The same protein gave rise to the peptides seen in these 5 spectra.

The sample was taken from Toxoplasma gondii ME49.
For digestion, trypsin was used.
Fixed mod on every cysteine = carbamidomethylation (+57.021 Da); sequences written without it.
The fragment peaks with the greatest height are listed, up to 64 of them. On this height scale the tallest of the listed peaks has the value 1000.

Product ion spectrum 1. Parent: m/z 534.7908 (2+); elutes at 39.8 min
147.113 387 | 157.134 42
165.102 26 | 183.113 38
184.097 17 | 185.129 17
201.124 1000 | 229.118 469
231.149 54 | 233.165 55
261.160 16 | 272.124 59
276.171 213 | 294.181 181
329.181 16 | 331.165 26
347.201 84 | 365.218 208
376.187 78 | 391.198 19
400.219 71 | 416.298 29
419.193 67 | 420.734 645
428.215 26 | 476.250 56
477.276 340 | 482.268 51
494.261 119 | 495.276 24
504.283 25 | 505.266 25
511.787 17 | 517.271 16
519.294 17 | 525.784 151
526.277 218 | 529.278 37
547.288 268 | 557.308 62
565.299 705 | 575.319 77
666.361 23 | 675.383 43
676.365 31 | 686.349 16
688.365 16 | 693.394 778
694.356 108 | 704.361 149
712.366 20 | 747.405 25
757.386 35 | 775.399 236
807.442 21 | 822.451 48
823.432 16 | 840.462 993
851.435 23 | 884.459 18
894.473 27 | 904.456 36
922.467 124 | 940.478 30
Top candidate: DLFKAEAFK
Confidence in the match: firm, 99%
Could also be: nothing close
What each peak is: 147.113 (y1), 201.124 (a2), 229.118 (b2), 233.165 (internal-LF-CO), 261.160 (internal-LF), 272.124 (internal-AEA), 276.171 (y2-H2O), 294.181 (y2), 329.181 (internal-KAE), 347.201 (y6^2+), 365.218 (y3), 376.187 (b3), 400.219 (internal-KAEA), 419.193 (internal-AEAF), 420.734 (y7^2+), 476.250 (y4-H2O), 477.276 (y8^2+), 494.261 (y4), 504.283 (b4), 525.784 (precursor-H2O^2+), 526.277 (precursor-NH3^2+), 547.288 (y5-H2O), 557.308 (b5-H2O), 565.299 (y5), 575.319 (b5), 675.383 (y6-H2O), 676.365 (y6-NH3), 686.349 (b6-H2O), 693.394 (y6), 704.361 (b6), 747.405 (a7), 757.386 (b7-H2O), 775.399 (b7), 822.451 (y7-H2O), 823.432 (y7-NH3), 840.462 (y7), 894.473 (a8), 904.456 (b8-H2O), 922.467 (b8)

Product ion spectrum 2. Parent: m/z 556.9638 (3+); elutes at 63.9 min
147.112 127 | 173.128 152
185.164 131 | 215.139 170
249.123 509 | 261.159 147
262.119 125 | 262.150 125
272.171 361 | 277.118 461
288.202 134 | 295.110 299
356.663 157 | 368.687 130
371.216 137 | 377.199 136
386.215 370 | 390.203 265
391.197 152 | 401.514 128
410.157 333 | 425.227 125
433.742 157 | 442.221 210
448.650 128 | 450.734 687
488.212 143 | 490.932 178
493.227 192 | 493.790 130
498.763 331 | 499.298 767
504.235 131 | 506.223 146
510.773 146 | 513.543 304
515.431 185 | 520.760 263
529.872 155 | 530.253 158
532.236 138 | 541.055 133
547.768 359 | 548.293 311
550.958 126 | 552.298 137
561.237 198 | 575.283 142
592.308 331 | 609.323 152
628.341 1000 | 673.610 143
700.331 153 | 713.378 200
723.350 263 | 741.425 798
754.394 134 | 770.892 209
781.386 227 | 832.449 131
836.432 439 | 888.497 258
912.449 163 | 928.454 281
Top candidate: KDDKFFFLELNPR
Confidence in the match: firm, 99%
Could also be: nothing close
What each peak is: 272.171 (y2), 371.216 (y6^2+), 386.215 (y3), 390.203 (internal-FLE), 391.197 (b6^2+), 499.298 (y4), 506.223 (internal-DDKF), 550.958 (precursor-H2O^3+), 628.341 (y5), 713.378 (y11^2+), 741.425 (y6), 770.892 (y12^2+), 781.386 (b6), 888.497 (y7), 928.454 (b7)

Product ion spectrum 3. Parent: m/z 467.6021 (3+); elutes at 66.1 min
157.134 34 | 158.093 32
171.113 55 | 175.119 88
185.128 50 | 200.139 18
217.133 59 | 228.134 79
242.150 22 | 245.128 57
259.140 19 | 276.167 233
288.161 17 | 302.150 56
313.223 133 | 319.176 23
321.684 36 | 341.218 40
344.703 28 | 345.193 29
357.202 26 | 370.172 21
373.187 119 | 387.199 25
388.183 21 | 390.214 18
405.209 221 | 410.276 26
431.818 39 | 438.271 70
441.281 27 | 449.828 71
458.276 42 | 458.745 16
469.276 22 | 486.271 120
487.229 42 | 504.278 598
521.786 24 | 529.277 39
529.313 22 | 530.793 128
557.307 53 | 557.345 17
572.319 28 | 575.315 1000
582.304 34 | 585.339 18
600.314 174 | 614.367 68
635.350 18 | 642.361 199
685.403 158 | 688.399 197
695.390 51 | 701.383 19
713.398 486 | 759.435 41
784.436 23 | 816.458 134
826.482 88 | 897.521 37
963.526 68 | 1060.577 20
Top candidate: LGGIPFGAIAVETR
Confidence in the match: firm, 99%
Could also be: nothing close
What each peak is: 157.134 (internal-AI-CO), 158.093 (y1-NH3), 171.113 (b2), 175.119 (y1), 185.128 (internal-AI), 200.139 (a3), 217.133 (internal-PF-CO), 228.134 (b3), 242.150 (internal-GAI), 245.128 (internal-PF), 259.140 (y2-NH3), 276.167 (y2), 288.161 (y5^2+), 302.150 (internal-PFG), 313.223 (a4), 341.218 (b4), 344.703 (y6^2+), 373.187 (internal-PFGA), 387.199 (y3-H2O), 388.183 (y3-NH3), 405.209 (y3), 410.276 (a5), 438.271 (b5), 486.271 (y4-H2O), 504.278 (y4), 521.786 (y10-H2O^2+), 530.793 (y10^2+), 557.307 (y5-H2O), 557.345 (a6), 575.315 (y5), 585.339 (b6), 614.367 (a7), 635.350 (y13-H2O^2+), 642.361 (b7), 685.403 (a8), 688.399 (y6), 695.390 (b8-H2O), 713.398 (b8), 759.435 (y7), 816.458 (y8), 826.482 (b9), 897.521 (b10), 963.526 (y9), 1060.577 (y10)

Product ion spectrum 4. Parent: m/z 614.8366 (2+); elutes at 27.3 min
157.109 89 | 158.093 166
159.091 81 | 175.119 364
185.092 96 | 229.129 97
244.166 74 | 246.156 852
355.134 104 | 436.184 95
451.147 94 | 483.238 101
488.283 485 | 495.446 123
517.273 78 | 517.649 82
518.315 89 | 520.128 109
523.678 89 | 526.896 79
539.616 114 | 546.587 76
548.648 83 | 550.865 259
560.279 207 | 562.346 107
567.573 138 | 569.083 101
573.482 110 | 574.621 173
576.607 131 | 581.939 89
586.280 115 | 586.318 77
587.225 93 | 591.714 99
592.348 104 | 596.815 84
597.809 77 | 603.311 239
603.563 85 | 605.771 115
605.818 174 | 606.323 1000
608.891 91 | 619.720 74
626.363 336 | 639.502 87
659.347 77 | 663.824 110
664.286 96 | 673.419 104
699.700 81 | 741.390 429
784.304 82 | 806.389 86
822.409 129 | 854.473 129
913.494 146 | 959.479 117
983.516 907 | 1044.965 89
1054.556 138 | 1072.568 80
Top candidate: RLLQDDLEAR
Confidence in the match: firm, 99%
Could also be: nothing close
What each peak is: 157.109 (y1-H2O), 158.093 (y1-NH3), 175.119 (y1), 229.129 (y2-NH3), 246.156 (y2), 488.283 (y4), 586.280 (y5-NH3), 603.311 (y5), 606.323 (precursor-NH3^2+), 626.363 (b5), 741.390 (b6), 854.473 (b7), 959.479 (y8), 983.516 (b8), 1054.556 (b9), 1072.568 (y9)

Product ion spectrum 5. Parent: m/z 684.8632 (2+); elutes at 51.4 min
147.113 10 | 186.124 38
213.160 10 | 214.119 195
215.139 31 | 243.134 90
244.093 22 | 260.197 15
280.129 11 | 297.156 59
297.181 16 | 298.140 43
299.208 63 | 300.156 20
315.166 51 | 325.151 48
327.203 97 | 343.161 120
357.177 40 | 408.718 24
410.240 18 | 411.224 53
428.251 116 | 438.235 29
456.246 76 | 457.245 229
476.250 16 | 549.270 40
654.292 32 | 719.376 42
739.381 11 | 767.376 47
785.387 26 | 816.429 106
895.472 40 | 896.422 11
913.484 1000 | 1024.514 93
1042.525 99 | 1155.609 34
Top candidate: GGVLEPPGICEIK
Confidence in the match: firm, 99%
Could also be: nothing close
What each peak is: 147.113 (y1), 186.124 (a3), 213.160 (internal-VL), 214.119 (b3), 215.139 (internal-LE-CO), 243.134 (internal-LE), 260.197 (y2), 299.208 (a4), 327.203 (b4), 408.718 (y7^2+), 428.251 (a5), 438.235 (b5-H2O), 456.246 (b5), 457.245 (y8^2+), 549.270 (y4), 654.292 (internal-PPGICE), 719.376 (y6), 816.429 (y7), 895.472 (y8-H2O), 913.484 (y8), 1024.514 (y9-H2O), 1042.525 (y9), 1155.609 (y10)

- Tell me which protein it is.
  Acetyl-CoA carboxylase ACC1 (ACC1, S8FE00).